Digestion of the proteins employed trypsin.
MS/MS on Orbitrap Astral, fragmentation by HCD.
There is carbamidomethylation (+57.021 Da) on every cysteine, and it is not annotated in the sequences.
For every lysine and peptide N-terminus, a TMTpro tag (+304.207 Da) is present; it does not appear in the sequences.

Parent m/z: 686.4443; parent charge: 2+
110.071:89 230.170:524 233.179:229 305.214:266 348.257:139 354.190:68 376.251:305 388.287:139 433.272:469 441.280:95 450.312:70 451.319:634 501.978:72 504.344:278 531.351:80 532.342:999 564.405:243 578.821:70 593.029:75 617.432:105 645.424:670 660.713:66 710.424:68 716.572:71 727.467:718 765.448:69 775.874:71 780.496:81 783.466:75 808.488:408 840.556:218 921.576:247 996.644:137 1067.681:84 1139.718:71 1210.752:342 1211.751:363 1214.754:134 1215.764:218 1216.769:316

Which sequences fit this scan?
- AGVIYLK (confidence 0.99)

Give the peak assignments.
532.34 b3
727.47 y3
645.42 b4
451.32 y1
433.27 b2
808.49 b5
376.25 b1
504.34 a3
305.21 cleaved tag
921.58 b6
564.41 y2
840.56 y4
348.26 a1
996.64 y6
617.43 a4
780.50 a5

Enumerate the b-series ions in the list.
b1, b2, b3, b4, b5 and b6.

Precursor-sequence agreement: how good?
Theory gives m/z 686.4464; the error is then -3.1 ppm.

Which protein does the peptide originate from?
Importin-7 (IPO7, O95373), residues 55 to 61.